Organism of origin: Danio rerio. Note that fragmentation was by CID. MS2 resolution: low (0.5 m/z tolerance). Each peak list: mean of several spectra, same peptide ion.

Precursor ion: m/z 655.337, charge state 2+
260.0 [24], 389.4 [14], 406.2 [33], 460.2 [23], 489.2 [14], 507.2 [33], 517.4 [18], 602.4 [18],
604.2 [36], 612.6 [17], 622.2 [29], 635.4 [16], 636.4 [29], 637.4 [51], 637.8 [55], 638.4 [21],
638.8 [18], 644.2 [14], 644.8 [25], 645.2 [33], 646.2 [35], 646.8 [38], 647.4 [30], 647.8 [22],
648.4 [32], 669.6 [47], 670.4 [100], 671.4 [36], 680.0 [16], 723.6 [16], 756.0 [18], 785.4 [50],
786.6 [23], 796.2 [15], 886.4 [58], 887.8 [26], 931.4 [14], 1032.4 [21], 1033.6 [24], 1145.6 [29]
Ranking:
  EFFTDPLAEIK	99%
Formula: C62H92N12O19
Explained intensity: 46%
Backbone bonds with an ion: 5 of 10
Fragment assignments: y4 460.2; y6 670.4; y7 785.4; y8 886.4; y9 1033.6; y9++ 517.4; b3-H2O 406.2; b4-H2O 507.2; b5-H2O 622.2; b9-H2O 1032.4; b10-H2O 1145.6; y2 or b2-NH3 260.0; precursor-H2O++ 646.2; y6 isotope 671.4; y7 isotope 786.6